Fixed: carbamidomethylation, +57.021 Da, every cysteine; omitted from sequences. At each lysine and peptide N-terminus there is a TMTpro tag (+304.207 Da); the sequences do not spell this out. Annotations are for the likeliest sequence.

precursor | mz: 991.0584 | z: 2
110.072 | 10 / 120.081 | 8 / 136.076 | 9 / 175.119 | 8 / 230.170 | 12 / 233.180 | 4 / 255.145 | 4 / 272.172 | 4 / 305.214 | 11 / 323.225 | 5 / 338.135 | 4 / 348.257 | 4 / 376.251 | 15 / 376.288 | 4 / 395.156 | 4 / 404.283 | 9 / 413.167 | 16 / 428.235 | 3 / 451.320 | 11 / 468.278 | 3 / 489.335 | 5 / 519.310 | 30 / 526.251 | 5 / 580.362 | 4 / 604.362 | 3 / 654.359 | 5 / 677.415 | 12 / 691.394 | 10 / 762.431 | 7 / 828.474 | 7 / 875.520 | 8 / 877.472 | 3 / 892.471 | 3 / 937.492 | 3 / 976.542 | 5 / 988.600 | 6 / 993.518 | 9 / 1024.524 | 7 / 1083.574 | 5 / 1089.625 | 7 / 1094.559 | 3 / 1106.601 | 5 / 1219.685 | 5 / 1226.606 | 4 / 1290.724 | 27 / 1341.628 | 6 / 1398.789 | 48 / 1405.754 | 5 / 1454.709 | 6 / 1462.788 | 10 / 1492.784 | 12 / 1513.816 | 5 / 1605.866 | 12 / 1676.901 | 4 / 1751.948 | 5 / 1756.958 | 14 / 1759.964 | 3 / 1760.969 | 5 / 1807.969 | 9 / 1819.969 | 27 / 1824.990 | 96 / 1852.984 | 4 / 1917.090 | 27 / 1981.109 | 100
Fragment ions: y1 175.119, y2 272.172, y8 993.518, y9 1106.601, y10 1219.685, y11 1290.724, y12 1405.754, y13 1492.784, y14 1605.866, b1 376.251, b2 489.335, b4 691.394, b5 762.431, b6 875.520, b7 988.600, y2-NH3 255.145, a1 348.257, prec 1981.109, imm(Y) 136.076, intact tag 305.214
Plausible peptides:
  ALSDALISLQMVYPR - 0.99
Chemical formula: C83[13C]7H150N20[15N]2O25S
Theoretical neutral mass: 1980.1039 Da
Intensity explained: 36%
Backbone bonds with an ion: 9 of 14
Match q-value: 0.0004
Observed mass: 1980.102 Da

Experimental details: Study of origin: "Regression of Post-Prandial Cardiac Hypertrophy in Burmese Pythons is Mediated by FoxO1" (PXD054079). The sample comes from Python bivittatus. Sample conditions: material: heart ventricle tissue; mixed: pooled feeding timepoints (TMT multiplex). Proteins were subjected to digestion with trypsin. Tandem mass spectra were obtained on Q Exactive HF-X. Multiply charged fragments may be listed at their singly charged m/z, since the data were charge-deconvoluted.